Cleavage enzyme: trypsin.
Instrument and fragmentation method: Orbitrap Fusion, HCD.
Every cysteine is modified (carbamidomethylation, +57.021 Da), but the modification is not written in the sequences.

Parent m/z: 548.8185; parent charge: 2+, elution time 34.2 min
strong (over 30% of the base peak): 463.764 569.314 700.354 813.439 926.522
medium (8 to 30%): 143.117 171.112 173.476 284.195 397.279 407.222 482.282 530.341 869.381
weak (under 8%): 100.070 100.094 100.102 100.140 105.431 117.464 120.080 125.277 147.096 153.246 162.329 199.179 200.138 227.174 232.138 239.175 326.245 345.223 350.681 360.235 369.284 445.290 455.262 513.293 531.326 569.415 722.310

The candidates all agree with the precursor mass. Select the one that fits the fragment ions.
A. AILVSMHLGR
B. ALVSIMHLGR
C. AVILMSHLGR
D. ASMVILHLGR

Candidate C: AVILMSHLGR. Matched ions (b and y): 7 for A, 7 for B, 14 for C and 4 for D.

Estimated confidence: confident
What each peak is: 232.138 (y2); 345.223 (y3); 482.282 (y4); 569.314 (y5); 700.354 (y6); 350.681 (y6++); 813.439 (y7); 407.222 (y7++); 926.522 (y8); 463.764 (y8++); 513.293 (y9++); 171.112 (b2); 284.195 (b3); 397.279 (b4); 143.117 (a2); 369.284 (a4); 199.179 (internal IL-CO); 227.174 (internal IL); 326.245 (internal VIL)